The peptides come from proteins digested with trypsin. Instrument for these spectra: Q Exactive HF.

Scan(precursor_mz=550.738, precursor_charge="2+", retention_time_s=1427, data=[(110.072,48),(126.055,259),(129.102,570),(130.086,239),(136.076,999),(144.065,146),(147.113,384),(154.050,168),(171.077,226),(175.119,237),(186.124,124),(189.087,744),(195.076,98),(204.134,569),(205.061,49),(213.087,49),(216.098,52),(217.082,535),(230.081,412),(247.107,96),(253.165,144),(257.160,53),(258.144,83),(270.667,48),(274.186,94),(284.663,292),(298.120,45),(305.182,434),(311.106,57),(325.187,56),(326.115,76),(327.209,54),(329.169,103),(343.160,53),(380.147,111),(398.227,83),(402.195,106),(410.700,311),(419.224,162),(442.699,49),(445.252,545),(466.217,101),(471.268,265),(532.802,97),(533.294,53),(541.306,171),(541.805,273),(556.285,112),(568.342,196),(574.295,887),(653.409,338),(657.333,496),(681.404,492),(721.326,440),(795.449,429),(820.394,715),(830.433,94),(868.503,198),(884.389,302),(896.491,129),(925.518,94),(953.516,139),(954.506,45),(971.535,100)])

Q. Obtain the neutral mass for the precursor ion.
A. Using (m/z − 1.00728) × 2, the mass is 1099.461 Da.

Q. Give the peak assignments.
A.
y1 +R 175.12
y2 +V 274.19
y4 +GN 445.25
y5 +E 574.30
y6 +M(ox) 721.33
y7 +Y 884.39
y7++ 442.70
b2 +SE 217.08
b3 +Y 380.15
y2-NH3 257.16
y5-H2O 556.29
y6-CH4SO 657.33
y7-CH4SO 820.39
y7-CH4SO++ 410.70
a2 189.09
immonium Y 136.08

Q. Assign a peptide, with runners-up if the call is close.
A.
- SEYM(ox)EGNVR - firm, 99%
Likely interfering peptide: LRGGSPLNTGK (2+), giving y1 147.11, y2 204.13, y3 305.18, y4 419.22, b5 471.27, b7 681.40, b8 795.45, y9 830.43, b9 896.49, b10 953.52